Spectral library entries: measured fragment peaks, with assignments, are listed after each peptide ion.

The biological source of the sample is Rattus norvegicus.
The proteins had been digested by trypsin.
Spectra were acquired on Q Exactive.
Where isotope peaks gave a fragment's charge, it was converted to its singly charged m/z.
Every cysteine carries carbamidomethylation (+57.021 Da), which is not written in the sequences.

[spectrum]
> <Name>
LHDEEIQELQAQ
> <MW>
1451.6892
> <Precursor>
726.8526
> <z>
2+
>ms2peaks
'101.071' '315' [imm(Q)]
'102.055' '113' [imm(E)]
'110.071' '170' [imm(H)]
'120.081' '75'
'129.102' '257'
'130.050' '591' [y1-NH3]
'130.087' '82'
'136.076' '153'
'147.076' '995' [y1]
'147.113' '154'
'172.108' '70'
'182.093' '76'
'183.076' '105'
'184.060' '82'
'200.103' '144' [y2-H2O]
'201.086' '226' [y2-NH3]
'218.113' '672' [y2]
'221.092' '72'
'225.123' '91'
'233.163' '125'
'234.123' '70'
'241.083' '75'
'242.149' '231' [int(IQ)]
'246.181' '102'
'251.150' '320' [b2]
'253.094' '73' [int(HD)]
'258.108' '157' [int(QE)]
'261.160' '170'
'303.202' '218'
'328.161' '167' [y3-H2O]
'329.148' '87' [y3-NH3]
'346.174' '87' [y3]
'353.182' '103' [int(EIQ-H2O)]
'366.177' '125' [b3]
'371.191' '121' [int(EIQ)]
'374.119' '70' [int(DEE)]
'466.264' '298'
'481.243' '178'
'495.221' '132' [b4]
'511.179' '102' [int(HDEE)]
'596.267' '125' [a5]
'606.253' '71' [b5-H2O]
'612.299' '156'
'613.329' '73'
'624.261' '676' [b5]
'709.354' '124' [a6]
'737.345' '598' [b6]
'865.402' '482' [b7]
'881.355' '117'
'964.446' '69'
'966.451' '140' [a8]
'976.444' '85' [b8-H2O]
'977.426' '88' [b8-NH3]
'994.445' '1000' [b8]
'1077.523' '85'
'1094.546' '235'
'1107.520' '176' [b9]
'1188.561' '75'
'1205.578' '445'
'1235.588' '114' [b10]
'1276.653' '321'
'1305.648' '172'
'1322.659' '570'
'1432.737' '556'
ID confidence: very high

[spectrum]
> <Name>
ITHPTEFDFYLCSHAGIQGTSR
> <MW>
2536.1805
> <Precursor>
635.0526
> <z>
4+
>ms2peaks
'175.118' '310' [y1]
'183.149' '68'
'185.128' '89'
'195.088' '74'
'199.107' '182' [int(PT)]
'207.112' '117'
'210.025' '144'
'225.097' '102' [int(SH)]
'233.164' '140'
'234.146' '132'
'235.108' '188' [int(FD-CO)]
'249.158' '125'
'258.143' '72'
'263.102' '76' [int(FD)]
'278.152' '88'
'283.142' '96'
'320.122' '99'
'328.152' '103' [int(PTE)]
'339.165' '92'
'352.196' '200' [b3]
'357.176' '85'
'363.683' '79'
'379.200' '76'
'385.128' '94' [int(CSH)]
'412.221' '95'
'420.222' '114' [y4]
'463.739' '277' [y9++]
'472.275' '97'
'498.294' '96'
'507.256' '157' [y10++]
'507.765' '86'
'517.297' '415'
'531.255' '72' [y5-NH3]
'548.275' '217' [y5]
'556.305' '85'
'587.355' '127'
'590.242' '81' [int(PTEFD)]
'616.310' '112'
'662.360' '91'
'717.883' '100'
'718.379' '750' [y7]
'726.366' '161'
'739.359' '83'
'782.922' '119'
'789.418' '659' [y8]
'826.403' '76' [b7]
'858.464' '129'
'892.467' '73'
'902.497' '70'
'926.477' '219' [y9]
'936.451' '71'
'941.435' '482' [b8]
'996.576' '79'
'1013.502' '211' [y10]
'1048.550' '89'
'1060.499' '105' [a9]
'1088.499' '150' [b9]
'1173.537' '520' [y11]
'1267.640' '1000'
'1286.622' '617' [y12]
'1337.693' '269'
'1449.684' '275' [y13]
'1784.258' '83'
'2537.298' '481'
ID confidence: very high